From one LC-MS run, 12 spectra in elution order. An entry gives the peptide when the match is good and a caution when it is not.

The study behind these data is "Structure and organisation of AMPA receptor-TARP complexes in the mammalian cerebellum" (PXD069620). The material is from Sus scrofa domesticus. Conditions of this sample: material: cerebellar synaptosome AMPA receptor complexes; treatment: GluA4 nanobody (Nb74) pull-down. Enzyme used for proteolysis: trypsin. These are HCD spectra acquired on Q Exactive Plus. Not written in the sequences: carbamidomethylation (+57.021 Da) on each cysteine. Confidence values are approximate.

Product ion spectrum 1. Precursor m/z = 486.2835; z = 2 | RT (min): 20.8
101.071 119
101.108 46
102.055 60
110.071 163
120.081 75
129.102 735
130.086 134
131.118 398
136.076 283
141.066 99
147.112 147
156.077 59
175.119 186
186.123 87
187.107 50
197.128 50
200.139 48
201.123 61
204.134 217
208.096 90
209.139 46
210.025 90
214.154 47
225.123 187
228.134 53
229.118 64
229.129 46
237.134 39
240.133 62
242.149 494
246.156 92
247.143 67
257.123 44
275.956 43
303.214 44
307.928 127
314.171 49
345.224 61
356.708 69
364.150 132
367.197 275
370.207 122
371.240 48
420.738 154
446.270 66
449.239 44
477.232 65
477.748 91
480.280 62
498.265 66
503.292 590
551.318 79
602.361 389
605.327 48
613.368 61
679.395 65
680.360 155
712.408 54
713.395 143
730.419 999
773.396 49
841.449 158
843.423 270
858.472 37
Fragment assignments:
730.42 → y7
503.29 → y5
242.15 → b2
602.36 → y6
225.12 → b2-17
175.12 → y1
841.45 → y8-17
420.74 → y8-18^2
713.40 → y7-17
370.21 → b3
101.07 → immonium Q
246.16 → y2
356.71 → y7-18^2
446.27 → y4
201.12 → int TV
345.22 → y3
712.41 → y7-18
228.13 → int QV
200.14 → int QV-28
214.15 → a2
229.13 → y2-17
257.12 → int QQ
858.47 → y8
Candidate peptides:
1. LQQVGTVAR (99%)
Molecular formula: C41H74N14O13 | Backbone bonds with an ion: 8 of 8 | Order not shown by the fragments: none

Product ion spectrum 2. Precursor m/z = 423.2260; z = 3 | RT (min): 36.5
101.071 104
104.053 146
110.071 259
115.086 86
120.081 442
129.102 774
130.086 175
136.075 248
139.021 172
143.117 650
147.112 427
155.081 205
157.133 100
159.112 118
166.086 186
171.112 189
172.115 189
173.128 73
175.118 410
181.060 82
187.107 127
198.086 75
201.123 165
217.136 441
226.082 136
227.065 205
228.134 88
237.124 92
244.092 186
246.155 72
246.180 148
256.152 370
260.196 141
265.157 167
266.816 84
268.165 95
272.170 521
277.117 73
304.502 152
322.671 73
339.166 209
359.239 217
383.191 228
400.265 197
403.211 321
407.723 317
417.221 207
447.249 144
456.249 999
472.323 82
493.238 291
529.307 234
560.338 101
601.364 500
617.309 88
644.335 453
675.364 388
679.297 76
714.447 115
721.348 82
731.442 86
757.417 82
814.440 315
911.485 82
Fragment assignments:
456.25 → y8^2
143.12 → int GL-28
272.17 → y2
644.34 → y5
175.12 → y1
256.15 → y4-18^2
407.72 → y7^2
814.44 → y7
493.24 → b5-18
529.31 → y4
383.19 → int DLPG
339.17 → b3-18
417.22 → p-18^3
155.08 → int PG
227.07 → b2-17
400.27 → y3
171.11 → int GL
244.09 → b2
265.16 → y4^2
304.50 → y8^3
447.25 → y8-18^2
226.08 → b2-18
101.07 → a1
268.17 → int LPG
911.49 → y8
757.42 → y6
721.35 → b7-18
322.67 → y5^2
Candidate peptides:
1. QDLPGLDEKPR (99%)
Molecular formula: C54H90N16O19 | Backbone bonds with an ion: 9 of 10 | Order not shown by the fragments: Q1-D2

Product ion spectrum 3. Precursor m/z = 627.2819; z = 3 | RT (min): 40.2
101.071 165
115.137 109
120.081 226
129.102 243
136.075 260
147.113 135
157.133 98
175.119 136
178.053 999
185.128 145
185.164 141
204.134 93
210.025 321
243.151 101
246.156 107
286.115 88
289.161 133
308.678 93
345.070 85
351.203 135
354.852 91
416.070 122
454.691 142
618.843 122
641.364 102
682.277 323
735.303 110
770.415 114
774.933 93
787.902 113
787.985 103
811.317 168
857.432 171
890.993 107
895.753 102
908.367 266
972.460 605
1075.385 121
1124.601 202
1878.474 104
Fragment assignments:
972.46 → b8
682.28 → y6
908.37 → y8
136.08 → immonium Y
857.43 → b7
811.32 → y7
454.69 → y8^2
175.12 → y1
289.16 → y3
641.36 → b5
Candidate peptides:
1. IRLEETDDPEDDYGGR (90%)
Molecular formula: C77H118N22O33 | Backbone bonds with an ion: 7 of 15 | Order not shown by the fragments: I1-E5, T6-D7, D11-Y13

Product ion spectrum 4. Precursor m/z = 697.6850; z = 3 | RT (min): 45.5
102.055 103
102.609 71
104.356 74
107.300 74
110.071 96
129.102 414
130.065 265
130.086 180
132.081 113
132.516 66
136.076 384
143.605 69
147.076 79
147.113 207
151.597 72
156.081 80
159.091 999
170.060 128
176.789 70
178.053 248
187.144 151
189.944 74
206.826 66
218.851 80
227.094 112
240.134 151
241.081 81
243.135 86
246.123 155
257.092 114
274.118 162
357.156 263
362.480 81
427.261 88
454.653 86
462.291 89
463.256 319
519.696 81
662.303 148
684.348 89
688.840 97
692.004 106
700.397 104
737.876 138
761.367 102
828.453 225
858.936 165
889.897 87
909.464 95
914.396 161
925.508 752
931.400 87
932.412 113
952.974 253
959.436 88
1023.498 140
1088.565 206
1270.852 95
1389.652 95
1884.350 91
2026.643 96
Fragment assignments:
159.09 → immonium W
925.51 → y9
129.10 → y1-18
136.08 → immonium Y
463.26 → y9^2
357.16 → b3-18
952.97 → y17^2
828.45 → y8
147.11 → y1
1088.57 → y10
130.09 → y1-17
858.94 → y15^2
274.12 → b2
246.12 → a2
737.88 → y13^2
692.00 → p-17^3
700.40 → y6
102.06 → immonium E
110.07 → immonium H
909.46 → y16^2
462.29 → y4
243.14 → int LE
Candidate peptides:
1. WSTLEEKEYPGAHTTTIK (99%)
Molecular formula: C94H143N23O31 | Backbone bonds with an ion: 10 of 17 | Species: Sus scrofa | Order not shown by the fragments: L4-E5, E6-E8, G11-A12, H13-T14, T15-I17

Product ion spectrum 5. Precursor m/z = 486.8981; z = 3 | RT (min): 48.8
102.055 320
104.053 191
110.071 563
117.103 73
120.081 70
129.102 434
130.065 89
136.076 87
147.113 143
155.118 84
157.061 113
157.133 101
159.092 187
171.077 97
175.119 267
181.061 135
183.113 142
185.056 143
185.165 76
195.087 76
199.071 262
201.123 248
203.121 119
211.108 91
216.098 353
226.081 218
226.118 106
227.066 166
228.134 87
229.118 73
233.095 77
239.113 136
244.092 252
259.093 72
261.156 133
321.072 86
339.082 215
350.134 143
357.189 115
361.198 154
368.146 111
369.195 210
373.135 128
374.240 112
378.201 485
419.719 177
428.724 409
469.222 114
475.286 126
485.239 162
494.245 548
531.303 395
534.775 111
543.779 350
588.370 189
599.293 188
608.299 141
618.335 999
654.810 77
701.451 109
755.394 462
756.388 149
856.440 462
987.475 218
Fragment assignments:
618.34 → y5
110.07 → immonium H
494.25 → y8^2
378.20 → y6^2
755.39 → y6
856.44 → y7
428.72 → y7^2
531.30 → y4
216.10 → a2
543.78 → y9^2
102.06 → immonium E
175.12 → y1
244.09 → b2
201.12 → int EV-28
226.08 → b2-18
987.48 → y8
369.20 → y6-18^2
104.05 → immonium M
599.29 → y10-18^2
159.09 → immonium W
419.72 → y7-18^2
227.07 → b2-17
485.24 → y8-18^2
361.20 → y2
608.30 → y10^2
239.11 → int TH
373.14 → b3
357.19 → int GLW
469.22 → int VMTH
534.78 → y9-18^2
211.11 → int EV-18
233.10 → int MT
229.12 → int EV
259.09 → int EE
Candidate peptides:
1. NEEVMTHSGLWR (99%)
Molecular formula: C62H95N19O20S | Backbone bonds with an ion: 9 of 11 | Order not shown by the fragments: N1-E2, G9-L10

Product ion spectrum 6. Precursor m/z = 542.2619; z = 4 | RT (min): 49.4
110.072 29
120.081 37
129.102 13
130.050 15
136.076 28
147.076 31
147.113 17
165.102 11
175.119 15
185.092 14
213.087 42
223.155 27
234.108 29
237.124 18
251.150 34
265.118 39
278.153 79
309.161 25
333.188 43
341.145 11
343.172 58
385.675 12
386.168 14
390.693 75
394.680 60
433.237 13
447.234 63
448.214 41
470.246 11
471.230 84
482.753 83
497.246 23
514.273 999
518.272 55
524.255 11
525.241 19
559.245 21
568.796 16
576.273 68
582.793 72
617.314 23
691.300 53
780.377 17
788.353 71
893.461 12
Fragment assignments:
482.75 → b9^2
390.69 → b7^2
582.79 → b11^2
788.35 → y7
576.27 → y5
447.23 → b8^2
394.68 → y7^2
518.27 → b10^2
691.30 → y6
333.19 → y3
448.21 → y4
251.15 → b2
110.07 → immonium H
136.08 → immonium Y
223.16 → a2
309.16 → b6^2
617.31 → b6
559.25 → y5-17
780.38 → b7
175.12 → y1
386.17 → y7-17^2
893.46 → b8
385.68 → y7-18^2
341.15 → int PDQ
Candidate peptides:
1. HLATGHYLAAEVDPDQDASR (99%)
Molecular formula: C92H140N28O33 | Backbone bonds with an ion: 13 of 19 | Order not shown by the fragments: H1-L2, A3-H6, V12-D13, A18-S19

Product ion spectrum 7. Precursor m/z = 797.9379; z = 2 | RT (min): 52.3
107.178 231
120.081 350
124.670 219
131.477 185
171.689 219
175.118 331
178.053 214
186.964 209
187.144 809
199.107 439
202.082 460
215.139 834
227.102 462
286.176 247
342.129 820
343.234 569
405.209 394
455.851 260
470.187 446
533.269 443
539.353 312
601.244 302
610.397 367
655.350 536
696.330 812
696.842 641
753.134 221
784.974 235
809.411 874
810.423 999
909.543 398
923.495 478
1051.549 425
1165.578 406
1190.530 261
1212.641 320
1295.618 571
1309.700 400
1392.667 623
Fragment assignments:
215.14 → b2
187.14 → a2
343.23 → y3
655.35 → y13^2
1309.70 → y13
909.54 → y9
610.40 → y6
1212.64 → y12
539.35 → y5
601.24 → int PSSEAE
286.18 → b3
Candidate peptides:
1. TLAPSSEAEVAPVPVK (90%)
Molecular formula: C71H119N17O24 | Backbone bonds with an ion: 7 of 15 | Order not shown by the fragments: T1-L2, S5-E7, A8-V10, P12-V13, P14-K16
Probable co-eluting peptide: SNPEDQILYQTER, 2+, precursor 796.88. Ions: y1 175.12, b2 202.08, y3 405.21, y4 533.27, y5 696.33, y6 809.41, y9 1165.58

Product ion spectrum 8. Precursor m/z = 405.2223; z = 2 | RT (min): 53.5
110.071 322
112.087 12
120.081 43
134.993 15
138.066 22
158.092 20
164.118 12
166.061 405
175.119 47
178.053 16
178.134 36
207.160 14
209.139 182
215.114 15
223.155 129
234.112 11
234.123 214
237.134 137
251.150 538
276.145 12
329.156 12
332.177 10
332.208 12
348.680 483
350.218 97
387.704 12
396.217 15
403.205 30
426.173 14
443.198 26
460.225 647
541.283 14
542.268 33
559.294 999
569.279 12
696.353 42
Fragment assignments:
559.29 → y6
251.15 → b2
110.07 → immonium H
223.16 → a2
175.12 → y1
542.27 → y6-17
158.09 → y1-17
396.22 → p-18^2
215.11 → y2-17
112.09 → immonium R-17
Candidate peptides:
1. HLAGQAGR (35%)
2. LHAGQAGR (35%)
Two adjacent residues could be the other way round.

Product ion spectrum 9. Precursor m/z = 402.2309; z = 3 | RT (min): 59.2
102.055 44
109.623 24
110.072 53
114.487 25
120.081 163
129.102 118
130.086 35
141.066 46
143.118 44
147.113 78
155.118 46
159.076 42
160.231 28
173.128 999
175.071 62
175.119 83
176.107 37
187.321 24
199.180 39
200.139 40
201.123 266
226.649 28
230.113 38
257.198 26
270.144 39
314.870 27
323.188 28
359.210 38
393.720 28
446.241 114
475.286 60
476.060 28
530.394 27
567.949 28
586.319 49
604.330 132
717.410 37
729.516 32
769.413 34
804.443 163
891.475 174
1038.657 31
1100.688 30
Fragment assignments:
173.13 → a2
201.12 → b2
891.48 → y8
804.44 → y7
604.33 → y5
129.10 → y1-18
446.24 → y8^2
147.11 → y1
175.07 → int SS
475.29 → y4
586.32 → y5-18
102.06 → immonium E
200.14 → int AK
359.21 → y6^2
717.41 → y6
130.09 → y1-17
393.72 → y7-18^2
257.20 → y2-18
Candidate peptides:
1. SLLSSLEEAKK (99%)
Molecular formula: C52H93N13O19 | Backbone bonds with an ion: 7 of 10 | Order not shown by the fragments: S1-L2, E8-K10

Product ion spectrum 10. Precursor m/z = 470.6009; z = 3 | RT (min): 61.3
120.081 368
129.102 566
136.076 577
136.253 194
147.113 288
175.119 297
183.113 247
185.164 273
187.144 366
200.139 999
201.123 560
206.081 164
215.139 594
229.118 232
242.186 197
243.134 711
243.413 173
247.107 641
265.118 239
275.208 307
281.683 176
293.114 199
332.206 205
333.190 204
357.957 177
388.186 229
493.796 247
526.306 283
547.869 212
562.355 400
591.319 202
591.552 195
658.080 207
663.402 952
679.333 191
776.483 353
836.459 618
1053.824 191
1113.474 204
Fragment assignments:
663.40 → y6
136.08 → immonium Y
129.10 → y1-18
562.36 → y5
776.48 → y7
275.21 → y2
147.11 → y1
493.80 → y9-18^2
265.12 → a2
388.19 → b3-18
332.21 → y6^2
293.11 → b2
281.68 → y5^2
Candidate peptides:
1. EYIEVITSSIKK (99%)
Molecular formula: C64H108N14O21 | Backbone bonds with an ion: 6 of 11 | Order not shown by the fragments: E1-Y2, I3-V5, S8-I10

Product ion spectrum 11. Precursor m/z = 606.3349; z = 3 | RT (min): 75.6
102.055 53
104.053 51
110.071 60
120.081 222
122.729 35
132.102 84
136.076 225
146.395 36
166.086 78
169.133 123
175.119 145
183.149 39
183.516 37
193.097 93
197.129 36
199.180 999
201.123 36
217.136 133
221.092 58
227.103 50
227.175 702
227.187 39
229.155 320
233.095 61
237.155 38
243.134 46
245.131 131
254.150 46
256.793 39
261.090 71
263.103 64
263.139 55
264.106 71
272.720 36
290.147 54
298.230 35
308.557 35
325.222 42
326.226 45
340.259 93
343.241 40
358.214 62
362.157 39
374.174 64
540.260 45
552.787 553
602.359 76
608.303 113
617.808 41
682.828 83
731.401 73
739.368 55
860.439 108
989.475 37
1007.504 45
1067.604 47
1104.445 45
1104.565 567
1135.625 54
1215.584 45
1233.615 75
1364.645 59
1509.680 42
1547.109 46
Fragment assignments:
199.18 → a2
227.18 → b2
1104.57 → y9
552.79 → y9^2
120.08 → immonium F
175.12 → y1
217.14 → int LM-28
245.13 → int LM
608.30 → y10-18^2
860.44 → y7
340.26 → b3
682.83 → y11^2
602.36 → y5
1233.62 → y10
731.40 → y6
261.09 → int ME
374.17 → int LME
358.21 → int ILM
233.10 → int ME-28
1364.65 → y11
739.37 → y12^2
290.15 → y2
102.06 → immonium E
104.05 → immonium M
227.10 → int EP
1007.50 → y8
1215.58 → y10-18
Candidate peptides:
1. LIILMEPFEEALKDR (99%)
Molecular formula: C83H137N19O24S | Backbone bonds with an ion: 11 of 14 | Order not shown by the fragments: A11-K13

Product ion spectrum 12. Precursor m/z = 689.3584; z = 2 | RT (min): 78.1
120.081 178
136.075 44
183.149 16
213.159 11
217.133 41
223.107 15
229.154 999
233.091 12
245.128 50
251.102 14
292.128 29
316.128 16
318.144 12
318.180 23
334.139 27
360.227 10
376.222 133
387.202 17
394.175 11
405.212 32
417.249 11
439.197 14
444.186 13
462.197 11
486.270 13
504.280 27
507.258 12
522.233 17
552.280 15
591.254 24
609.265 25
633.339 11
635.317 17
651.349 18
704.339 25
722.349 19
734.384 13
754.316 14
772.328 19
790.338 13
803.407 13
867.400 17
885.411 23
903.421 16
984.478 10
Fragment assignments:
229.15 → y2
120.08 → immonium F
376.22 → y3
245.13 → int FP
136.08 → immonium Y
217.13 → int FP-28
405.21 → int SGFL
292.13 → int FSG
334.14 → b3-18
885.41 → b8-18
318.18 → int GFL
772.33 → b7-18
903.42 → b8
223.11 → a2
251.10 → b2
439.20 → int FSGF
790.34 → b7
233.09 → b2-18
213.16 → int LV
417.25 → int GFLV
984.48 → b9-18
360.23 → int FLV
Candidate peptides:
1. YSTFSGFLVFPL (90%)
Molecular formula: C70H96N12O17 | Backbone bonds with an ion: 5 of 11 | Order not shown by the fragments: Y1-S2, T3-F7, P11-L12